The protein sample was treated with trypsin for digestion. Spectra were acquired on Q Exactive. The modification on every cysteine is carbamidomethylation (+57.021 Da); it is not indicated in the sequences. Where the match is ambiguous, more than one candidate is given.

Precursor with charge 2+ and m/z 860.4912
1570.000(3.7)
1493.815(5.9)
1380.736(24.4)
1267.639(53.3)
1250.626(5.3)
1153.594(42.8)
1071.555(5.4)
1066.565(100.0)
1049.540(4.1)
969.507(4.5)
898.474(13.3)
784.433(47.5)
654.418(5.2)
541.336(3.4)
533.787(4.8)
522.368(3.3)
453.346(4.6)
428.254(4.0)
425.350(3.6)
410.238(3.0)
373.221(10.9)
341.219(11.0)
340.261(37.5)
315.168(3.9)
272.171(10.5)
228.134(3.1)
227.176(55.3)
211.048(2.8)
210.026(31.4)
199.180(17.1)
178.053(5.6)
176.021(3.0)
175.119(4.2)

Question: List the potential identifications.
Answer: LLILNSPANPTGGVTPR, probability 0.99

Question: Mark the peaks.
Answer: {"y1": 175.119, "a2": 199.180, "b2": 227.176, "internal LN": 228.134, "y2": 272.171, "internal LNS": 315.168, "b3": 340.261, "internal ILN": 341.219, "y3": 373.221, "a4": 425.350, "internal ILNS": 428.254, "b4": 453.346, "y11 2+": 533.787, "b6": 654.418, "y8": 784.433, "y9": 898.474, "y10": 969.507, "y11-NH3": 1049.540, "y11": 1066.565, "y12": 1153.594, "y13-NH3": 1250.626, "y13": 1267.639, "y14": 1380.736, "y15": 1493.815}

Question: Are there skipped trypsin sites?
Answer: Missed cleavages: none.

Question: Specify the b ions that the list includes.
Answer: b2, b3, b4 and b6.

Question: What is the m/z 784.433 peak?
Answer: What appears at m/z 784.433 is y8, namely the last 8 residues (PTGGVTPR), charge 1+.